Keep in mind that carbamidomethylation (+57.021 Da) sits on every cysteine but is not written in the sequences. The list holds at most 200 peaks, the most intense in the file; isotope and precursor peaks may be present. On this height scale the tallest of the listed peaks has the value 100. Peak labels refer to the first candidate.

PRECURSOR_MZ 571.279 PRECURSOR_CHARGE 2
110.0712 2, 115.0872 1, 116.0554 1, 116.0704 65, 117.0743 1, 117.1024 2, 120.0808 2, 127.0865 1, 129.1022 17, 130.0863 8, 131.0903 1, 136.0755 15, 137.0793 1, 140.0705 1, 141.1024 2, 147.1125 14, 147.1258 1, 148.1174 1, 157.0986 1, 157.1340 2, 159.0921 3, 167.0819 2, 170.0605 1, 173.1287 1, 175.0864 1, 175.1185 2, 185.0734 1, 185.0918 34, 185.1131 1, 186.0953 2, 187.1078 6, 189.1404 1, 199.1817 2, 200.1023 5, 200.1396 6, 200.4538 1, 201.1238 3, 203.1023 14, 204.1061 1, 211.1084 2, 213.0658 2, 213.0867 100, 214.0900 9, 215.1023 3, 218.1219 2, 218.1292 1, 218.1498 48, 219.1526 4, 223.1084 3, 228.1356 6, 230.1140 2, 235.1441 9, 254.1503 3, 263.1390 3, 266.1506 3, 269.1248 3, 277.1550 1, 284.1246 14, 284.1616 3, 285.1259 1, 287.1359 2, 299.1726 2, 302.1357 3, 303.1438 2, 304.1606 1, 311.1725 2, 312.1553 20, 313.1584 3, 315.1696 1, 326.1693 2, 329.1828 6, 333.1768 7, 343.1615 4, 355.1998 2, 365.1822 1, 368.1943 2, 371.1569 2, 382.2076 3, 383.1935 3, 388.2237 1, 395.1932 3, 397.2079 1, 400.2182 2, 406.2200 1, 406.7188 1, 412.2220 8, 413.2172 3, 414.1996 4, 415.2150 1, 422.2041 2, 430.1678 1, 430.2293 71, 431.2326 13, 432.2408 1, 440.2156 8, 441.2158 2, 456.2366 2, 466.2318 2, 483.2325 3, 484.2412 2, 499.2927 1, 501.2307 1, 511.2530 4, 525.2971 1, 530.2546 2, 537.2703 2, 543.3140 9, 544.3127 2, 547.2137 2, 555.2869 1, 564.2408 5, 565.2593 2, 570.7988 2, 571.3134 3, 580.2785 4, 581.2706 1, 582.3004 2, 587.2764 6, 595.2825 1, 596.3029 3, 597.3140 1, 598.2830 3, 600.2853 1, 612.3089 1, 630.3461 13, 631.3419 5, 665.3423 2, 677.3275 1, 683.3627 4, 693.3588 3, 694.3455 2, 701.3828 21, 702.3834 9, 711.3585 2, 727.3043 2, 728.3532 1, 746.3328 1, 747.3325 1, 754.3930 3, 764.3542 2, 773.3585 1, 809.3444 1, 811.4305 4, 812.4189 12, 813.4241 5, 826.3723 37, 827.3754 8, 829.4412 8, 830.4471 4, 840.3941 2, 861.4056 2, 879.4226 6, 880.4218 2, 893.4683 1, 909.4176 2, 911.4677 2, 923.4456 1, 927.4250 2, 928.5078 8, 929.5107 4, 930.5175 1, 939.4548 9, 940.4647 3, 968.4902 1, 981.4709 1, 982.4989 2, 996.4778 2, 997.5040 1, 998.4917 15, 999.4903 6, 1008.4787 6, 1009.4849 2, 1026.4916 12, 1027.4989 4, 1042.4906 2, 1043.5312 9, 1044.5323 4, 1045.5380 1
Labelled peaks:
ion	m/z
y(1)	116.0704
y(1) iso1	117.0743
imm. Y	136.0755
imm. Y iso1	137.0793
y(2)-H2O	185.0918
y(2)-H2O iso1	186.0953
y(2)	203.1023
y(2) iso1	204.1061
a(2)	235.1441
b(2)	263.1390
y(7)++	440.2156
internal-YYR	483.2325
internal-YRED	564.2408
b(4)	582.3004
b(6)-NH3	809.3444
b(6)	826.3723
b(6) iso1	827.3754
y(7)-H2O	861.4056
y(7)	879.4226
y(7) iso1	880.4218
a(7)	911.4677
b(7)	939.4548
b(7) iso1	940.4647
a(8)	998.4917
a(8) iso1	999.4903
b(8)-H2O	1008.4787
b(8)-H2O iso1	1009.4849
b(8)	1026.4916
b(8) iso1	1027.4989
y(8)	1042.4906
Assignment: VYYREDLSP
Conf.: 99%
Lower-ranked matches: none found
Mods: none; Share of listed intensity explained: 29%; From protein: Nidogen-1 (NID1, P14543); Protein's organism: Homo sapiens; Termini: one end was not made by the enzyme

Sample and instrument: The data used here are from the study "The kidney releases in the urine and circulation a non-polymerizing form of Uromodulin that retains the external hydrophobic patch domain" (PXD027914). The sample was obtained from Homo sapiens. Experimental condition: material: urine; method: Orbitrap Exploris 480, FAIMS 3 compensation voltages, 180 min gradient. The proteins had been digested by trypsin. Peptides were fragmented with HCD.